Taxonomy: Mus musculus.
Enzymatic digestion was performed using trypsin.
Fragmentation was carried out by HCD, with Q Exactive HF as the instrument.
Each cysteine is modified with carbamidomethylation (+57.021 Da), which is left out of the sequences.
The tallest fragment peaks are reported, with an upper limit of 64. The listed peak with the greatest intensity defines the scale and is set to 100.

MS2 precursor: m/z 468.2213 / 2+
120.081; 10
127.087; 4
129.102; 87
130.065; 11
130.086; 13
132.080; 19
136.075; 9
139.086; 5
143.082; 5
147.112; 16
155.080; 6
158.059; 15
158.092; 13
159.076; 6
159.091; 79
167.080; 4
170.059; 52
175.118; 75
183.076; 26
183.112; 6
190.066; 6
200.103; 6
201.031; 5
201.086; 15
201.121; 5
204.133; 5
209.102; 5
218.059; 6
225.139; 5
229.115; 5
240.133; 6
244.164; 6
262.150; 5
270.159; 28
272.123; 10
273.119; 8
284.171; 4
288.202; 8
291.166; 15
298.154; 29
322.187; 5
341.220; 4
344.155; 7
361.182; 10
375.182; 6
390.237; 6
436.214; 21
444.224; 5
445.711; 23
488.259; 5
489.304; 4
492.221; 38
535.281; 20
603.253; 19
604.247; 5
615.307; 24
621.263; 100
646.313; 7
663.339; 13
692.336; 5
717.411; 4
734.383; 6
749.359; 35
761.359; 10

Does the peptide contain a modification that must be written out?
None.

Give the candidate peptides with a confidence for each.
#1 WKEMADR (confidence 99%)

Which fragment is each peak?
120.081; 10 unassigned
127.087; 4 unassigned
129.102; 87 unassigned
130.065; 11 unassigned
130.086; 13 unassigned
132.080; 19 unassigned
136.075; 9 unassigned
139.086; 5 unassigned
143.082; 5 unassigned
147.112; 16 unassigned
155.080; 6 unassigned
158.059; 15 unassigned
158.092; 13 y1-17
159.076; 6 unassigned
159.091; 79 immonium W
167.080; 4 unassigned
170.059; 52 unassigned
175.118; 75 y1
183.076; 26 unassigned
183.112; 6 unassigned
190.066; 6 unassigned
200.103; 6 unassigned
201.031; 5 unassigned
201.086; 15 unassigned
201.121; 5 unassigned
204.133; 5 unassigned
209.102; 5 unassigned
218.059; 6 unassigned
225.139; 5 unassigned
229.115; 5 unassigned
240.133; 6 unassigned
244.164; 6 unassigned
262.150; 5 unassigned
270.159; 28 unassigned
272.123; 10 unassigned
273.119; 8 y2-17
284.171; 4 unassigned
288.202; 8 unassigned
291.166; 15 unassigned
298.154; 29 b2-17
322.187; 5 unassigned
341.220; 4 unassigned
344.155; 7 y3-17
361.182; 10 y3
375.182; 6 y6^2+
390.237; 6 unassigned
436.214; 21 unassigned
444.224; 5 b3
445.711; 23 unassigned
488.259; 5 unassigned
489.304; 4 unassigned
492.221; 38 y4
535.281; 20 unassigned
603.253; 19 y5-18
604.247; 5 unassigned
615.307; 24 unassigned
621.263; 100 y5
646.313; 7 unassigned
663.339; 13 unassigned
692.336; 5 unassigned
717.411; 4 unassigned
734.383; 6 unassigned
749.359; 35 y6
761.359; 10 unassigned

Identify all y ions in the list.
y1, y3, y4, y5 and y6.

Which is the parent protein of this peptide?
CTP synthase 1 (Ctps1, P70698), residues 285 to 291.

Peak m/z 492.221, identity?
What appears at m/z 492.221 is y4, namely the last 4 residues (MADR), charge 1+.